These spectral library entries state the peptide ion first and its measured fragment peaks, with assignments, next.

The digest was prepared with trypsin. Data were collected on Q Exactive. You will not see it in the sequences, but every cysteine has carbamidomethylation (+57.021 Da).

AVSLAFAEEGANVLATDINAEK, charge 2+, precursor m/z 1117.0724
159.800 18
171.113 20 b2
173.128 19 int SL-28
183.119 22
189.860 19
201.087 19 int AE
201.123 65 int SL
225.243 21
240.134 29 b3-18
258.145 29 b3
290.150 27 int AFA
303.577 18
326.513 20
343.197 28
460.682 21
461.234 73 y4
472.255 76
574.319 33 y5
625.662 22
631.290 17
670.478 20
689.343 27 y6
693.270 19
732.373 31
790.394 32 y7
861.431 100 y8
974.512 40 y9
980.422 22
1073.582 32 y10
1146.484 23
1187.624 41 y11
1315.682 72 y13
1444.727 36 y14
1463.994 22
1573.771 23 y15
1644.802 41 y16
2298.548 34
Confidence: 99%

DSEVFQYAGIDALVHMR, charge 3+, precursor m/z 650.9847
136.076 49 imm Y
147.113 19
147.424 18
148.560 15
159.092 21
165.102 26
175.071 16 a2
175.119 16 y1
177.102 18
183.150 16
185.056 21 b2-18
199.072 20
201.124 64 int EV-28
203.067 15 b2
207.113 23
209.024 15
218.534 15
229.118 29 int EV
243.134 20
276.134 50 int FQ
304.343 57
314.098 100 b3-18
332.109 30 b3
431.177 14 b4
443.218 23 y3
513.138 14
515.214 14
542.288 17 y4
596.414 14
685.375 14
723.488 20
726.407 26 y6
808.834 14
841.437 35 y7
935.567 53
1011.539 29 y9
1082.574 20 y10
1083.577 24 y10 13C
1245.640 25 y11
1268.082 16
Confidence: 99%

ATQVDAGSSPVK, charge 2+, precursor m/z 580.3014
80.652 6
81.034 30
84.045 20 imm Q-17
84.082 7 imm K-17
86.097 25
100.745 8
101.072 45 imm Q
106.944 6
112.051 88
113.730 7
113.733 7
129.103 10 y1-18
136.062 100
147.113 8 y1
152.057 10
155.082 21 b2-18
161.060 7
172.280 6
173.093 6 b2
200.140 10
204.660 9
204.666 45
204.673 13
204.677 6
204.682 5
204.687 13
204.691 14
204.695 8
216.089 43
263.672 6
283.141 7 b3-18
291.338 6
304.342 16
343.235 18 y3
390.700 6
574.322 9 y6
645.359 9 y7
760.385 41 y8
859.453 18 y9
1202.164 5
Confidence: 99%

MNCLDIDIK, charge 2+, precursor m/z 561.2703
80.656 4
84.045 6
84.082 8 imm K-17
86.097 64 imm L/I
100.752 4
104.053 100 imm M
106.644 4
110.072 7
120.081 31
129.103 27 y1-18
129.405 4
130.087 4 y1-17
132.077 5
133.043 14 imm C(cam)
136.076 15
147.113 30 y1
148.552 4
175.119 5
201.069 18
201.124 6
204.569 31
204.576 13
204.579 8
204.584 4
229.064 7 b2-17
244.166 5
246.091 11 b2
246.127 6
260.197 31 y2
338.181 4
343.144 4
375.225 6 y3
389.149 5 int CLD
406.122 5 b3
457.229 5 int LDID
488.308 7 y4
603.335 14 y5
617.260 6
716.420 5 y6
876.450 6 y7
Confidence: 99%

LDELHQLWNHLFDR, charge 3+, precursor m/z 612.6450
130.065 25
155.093 16
158.092 9 y1-17
159.092 52 imm W
175.119 100 y1
183.113 27
197.129 12
201.123 34 a2
215.139 14 int EL-28
223.155 14 int LH-28
225.123 10 int EL-18
229.118 70 b2
243.134 10 int EL
245.077 27 int DE
249.098 9
251.150 29 int LH
266.125 39 int HQ
290.146 16 y2
344.182 9 y5^2
358.161 39 b3
361.198 12
379.209 16 int LHQ
380.193 8 int ELH
437.214 67 y3
490.241 8
550.298 72 y4
608.303 10 b5
623.277 8
679.331 9
683.343 6 y10^2
687.358 34 y5
736.363 27 b6
784.372 5 y6-17
801.401 35 y6
849.445 12 b7
970.452 9 y7-17
987.481 39 y7
1100.563 32 y8
1149.566 7 b9
1228.625 21 y9
Confidence: 99%